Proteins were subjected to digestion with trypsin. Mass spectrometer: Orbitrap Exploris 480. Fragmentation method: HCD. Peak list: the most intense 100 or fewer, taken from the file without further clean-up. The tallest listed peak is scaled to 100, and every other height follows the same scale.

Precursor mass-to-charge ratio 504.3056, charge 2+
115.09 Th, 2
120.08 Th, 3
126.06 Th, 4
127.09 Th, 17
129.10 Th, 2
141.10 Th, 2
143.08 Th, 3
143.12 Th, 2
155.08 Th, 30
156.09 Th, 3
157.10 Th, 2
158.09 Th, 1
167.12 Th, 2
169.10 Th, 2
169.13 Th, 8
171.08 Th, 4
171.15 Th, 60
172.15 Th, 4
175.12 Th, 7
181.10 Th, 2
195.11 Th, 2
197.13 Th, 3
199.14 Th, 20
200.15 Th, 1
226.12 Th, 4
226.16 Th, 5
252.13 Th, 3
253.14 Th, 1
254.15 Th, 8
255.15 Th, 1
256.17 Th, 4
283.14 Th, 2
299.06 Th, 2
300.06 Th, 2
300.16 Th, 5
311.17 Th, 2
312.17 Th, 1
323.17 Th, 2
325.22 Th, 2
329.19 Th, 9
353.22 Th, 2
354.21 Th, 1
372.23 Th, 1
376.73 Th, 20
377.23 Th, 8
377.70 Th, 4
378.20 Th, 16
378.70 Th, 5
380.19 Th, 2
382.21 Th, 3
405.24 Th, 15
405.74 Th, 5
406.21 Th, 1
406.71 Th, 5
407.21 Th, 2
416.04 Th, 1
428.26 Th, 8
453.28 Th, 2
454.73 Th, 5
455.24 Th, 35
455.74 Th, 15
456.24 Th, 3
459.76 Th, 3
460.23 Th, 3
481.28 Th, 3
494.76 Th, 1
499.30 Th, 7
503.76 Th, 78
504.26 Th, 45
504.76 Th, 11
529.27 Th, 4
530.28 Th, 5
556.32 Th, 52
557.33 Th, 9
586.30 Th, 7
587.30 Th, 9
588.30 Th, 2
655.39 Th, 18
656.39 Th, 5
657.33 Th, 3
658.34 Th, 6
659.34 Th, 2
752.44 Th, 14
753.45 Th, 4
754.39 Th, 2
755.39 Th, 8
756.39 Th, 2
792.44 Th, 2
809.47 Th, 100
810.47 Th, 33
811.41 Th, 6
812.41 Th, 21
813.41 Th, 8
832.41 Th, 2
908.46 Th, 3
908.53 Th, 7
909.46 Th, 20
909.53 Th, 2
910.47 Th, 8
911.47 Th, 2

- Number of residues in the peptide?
  11 residues long.

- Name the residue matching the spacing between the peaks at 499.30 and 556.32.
  Difference 57.02, in line with glycine (G) (residue mass 57.02).

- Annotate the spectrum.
  - y1, 175.12
- y3, 329.19
- y4, 428.26
- y5, 499.30
- y6, 556.32
- y7, 655.39
- y8, 752.44
- y8++, 376.73
- y9, 809.47
- y9++, 405.24
- y10, 908.53
- b2, 199.14
- b3, 256.17
- b4, 353.22
- y1-NH3, 158.09
- y2-NH3, 255.15
- y3-NH3, 312.17
- y9-NH3, 792.44
- a2, 171.15
- a4, 325.22
- int GP-CO, 127.09
- int VG-CO, 129.10
- int GP, 155.08
- int VG, 157.10
- int PV-CO, 169.13
- int PV, 197.13
- int VGP, 254.15
- int GPVG, 311.17
- int PVGAVG, 481.28
- int GP isotope, 156.09
- a2 isotope, 172.15
- b2 isotope, 200.15
- y8++ isotope, 377.23
- y9++ isotope, 405.74
- y6 isotope, 557.33
- y7 isotope, 656.39
- y8 isotope, 753.45
- y9 isotope, 810.47
- y10 isotope, 909.53

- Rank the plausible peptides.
  VVGPVGAVGPR 99%

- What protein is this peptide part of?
  Collagen type I alpha 2 chain (COL1A2, A0A8C8XMR9, Panthera leo), residues 987 to 997; it is shared, with other genes numbering 1.

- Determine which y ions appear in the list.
  y1, y3, y4, y5, y6, y7, y8, y9 and y10.

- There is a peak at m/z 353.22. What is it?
  m/z: 353.22 | Ion: b4 | Description: the first 4 residues (VVGP), charge 1+

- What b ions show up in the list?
  b2, b3 and b4.